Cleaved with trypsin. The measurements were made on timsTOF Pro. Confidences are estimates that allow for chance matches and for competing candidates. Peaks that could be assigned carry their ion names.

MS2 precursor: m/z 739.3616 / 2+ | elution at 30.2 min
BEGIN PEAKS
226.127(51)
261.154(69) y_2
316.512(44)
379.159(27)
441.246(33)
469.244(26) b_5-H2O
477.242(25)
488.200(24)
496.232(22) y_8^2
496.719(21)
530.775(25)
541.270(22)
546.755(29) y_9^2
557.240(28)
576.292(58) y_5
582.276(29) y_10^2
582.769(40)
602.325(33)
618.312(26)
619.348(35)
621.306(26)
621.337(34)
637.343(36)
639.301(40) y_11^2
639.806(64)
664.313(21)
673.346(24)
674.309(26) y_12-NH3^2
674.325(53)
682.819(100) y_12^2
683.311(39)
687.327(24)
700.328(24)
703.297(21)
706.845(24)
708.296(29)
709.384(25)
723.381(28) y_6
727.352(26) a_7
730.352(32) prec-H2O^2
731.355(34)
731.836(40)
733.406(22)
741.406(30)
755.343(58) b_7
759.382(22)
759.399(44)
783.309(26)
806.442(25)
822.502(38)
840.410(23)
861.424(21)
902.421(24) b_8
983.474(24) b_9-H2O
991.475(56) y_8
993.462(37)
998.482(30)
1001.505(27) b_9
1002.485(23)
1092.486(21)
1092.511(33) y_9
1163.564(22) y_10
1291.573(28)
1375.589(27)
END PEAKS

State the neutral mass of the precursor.
1476.709 Da, where the mass equals 2 times (m/z − 1.00728).

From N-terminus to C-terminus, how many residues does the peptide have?
13 residues in total.

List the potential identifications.
LSNATMHFVSENK 99%

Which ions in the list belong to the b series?
b7, b8 and b9.

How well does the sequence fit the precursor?
Computed m/z 739.3588, giving +3.7 ppm error.

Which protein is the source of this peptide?
CYFIP-related Rac1 interactor A (CYRIA, Q9H0Q0), residues 200 to 212.